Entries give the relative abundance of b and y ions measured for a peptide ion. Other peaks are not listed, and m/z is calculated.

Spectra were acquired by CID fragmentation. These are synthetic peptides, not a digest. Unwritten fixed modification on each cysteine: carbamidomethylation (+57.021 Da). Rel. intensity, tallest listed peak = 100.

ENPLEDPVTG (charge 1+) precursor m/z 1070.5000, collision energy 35
<pre>
mz: 827.415 | abundance: 100 | ion: y8
mz: 698.299 | abundance: 61 | ion: b6
mz: 894.420 | abundance: 45 | ion: b8
mz: 488.235 | abundance: 36 | ion: y5
mz: 583.272 | abundance: 30 | ion: b5
mz: 373.208 | abundance: 21 | ion: y4
mz: 995.468 | abundance: 21 | ion: b9
mz: 795.352 | abundance: 15 | ion: b7
mz: 617.278 | abundance: 12 | ion: y6
mz: 341.146 | abundance: 6 | ion: b3
mz: 454.230 | abundance: 6 | ion: b4
</pre>

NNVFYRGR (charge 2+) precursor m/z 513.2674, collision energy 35
<pre>
mz: 328.162 | abundance: 100 | ion: b3
mz: 229.093 | abundance: 90 | ion: b2
mz: 698.373 | abundance: 78 | ion: y5
mz: 399.224 | abundance: 76 | ion: y6 2+
mz: 456.246 | abundance: 71 | ion: y7 2+
mz: 851.416 | abundance: 44 | ion: b7
mz: 638.293 | abundance: 41 | ion: b5
mz: 175.119 | abundance: 34 | ion: y1
mz: 349.690 | abundance: 29 | ion: y5 2+
mz: 475.230 | abundance: 29 | ion: b4
mz: 551.305 | abundance: 29 | ion: y4
mz: 232.140 | abundance: 27 | ion: y2
mz: 426.212 | abundance: 22 | ion: b7 2+
mz: 794.394 | abundance: 22 | ion: b6
mz: 797.442 | abundance: 17 | ion: y6
mz: 388.242 | abundance: 15 | ion: y3
mz: 276.156 | abundance: 7 | ion: y4 2+
</pre>

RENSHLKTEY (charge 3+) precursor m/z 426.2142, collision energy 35
<pre>
mz: 548.281 | abundance: 100 | ion: b9 2+
mz: 182.081 | abundance: 25 | ion: y1
mz: 312.646 | abundance: 24 | ion: b5 2+
mz: 653.350 | abundance: 22 | ion: y5
mz: 433.236 | abundance: 16 | ion: b7 2+
mz: 487.226 | abundance: 15 | ion: b4
mz: 540.266 | abundance: 14 | ion: y4
mz: 483.759 | abundance: 12 | ion: b8 2+
mz: 395.708 | abundance: 10 | ion: y6 2+
mz: 624.285 | abundance: 10 | ion: b5
mz: 737.369 | abundance: 10 | ion: b6
mz: 369.188 | abundance: 9 | ion: b6 2+
mz: 400.194 | abundance: 6 | ion: b3
mz: 412.171 | abundance: 4 | ion: y3
mz: 286.151 | abundance: 3 | ion: b2
mz: 311.124 | abundance: 3 | ion: y2
mz: 439.224 | abundance: 2 | ion: y7 2+
mz: 496.246 | abundance: 2 | ion: y8 2+
mz: 560.767 | abundance: 2 | ion: y9 2+
</pre>

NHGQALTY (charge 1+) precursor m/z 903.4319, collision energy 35
<pre>
mz: 621.310 | abundance: 100 | ion: b6
mz: 722.358 | abundance: 80 | ion: b7
mz: 508.226 | abundance: 34 | ion: b5
mz: 789.389 | abundance: 19 | ion: y7
mz: 437.189 | abundance: 13 | ion: b4
mz: 652.330 | abundance: 10 | ion: y6
mz: 309.131 | abundance: 3 | ion: b3
mz: 595.309 | abundance: 2 | ion: y5
</pre>

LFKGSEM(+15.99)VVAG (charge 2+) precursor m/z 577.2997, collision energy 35
<pre>
mz: 539.784 | abundance: 100 | ion: b10 2+
mz: 504.265 | abundance: 94 | ion: b9 2+
mz: 1007.523 | abundance: 38 | ion: b9
mz: 454.731 | abundance: 37 | ion: b8 2+
mz: 908.455 | abundance: 26 | ion: b8
mz: 389.255 | abundance: 7 | ion: b3
mz: 809.386 | abundance: 7 | ion: b7
mz: 893.440 | abundance: 6 | ion: y9
mz: 446.276 | abundance: 4 | ion: b4
mz: 246.145 | abundance: 3 | ion: y3
mz: 492.249 | abundance: 3 | ion: y5
mz: 520.758 | abundance: 3 | ion: y10 2+
mz: 533.308 | abundance: 3 | ion: b5
mz: 662.351 | abundance: 3 | ion: b6
mz: 765.345 | abundance: 3 | ion: y8
mz: 261.160 | abundance: 2 | ion: b2
mz: 405.197 | abundance: 2 | ion: b7 2+
mz: 447.223 | abundance: 1 | ion: y9 2+
mz: 621.291 | abundance: 1 | ion: y6
</pre>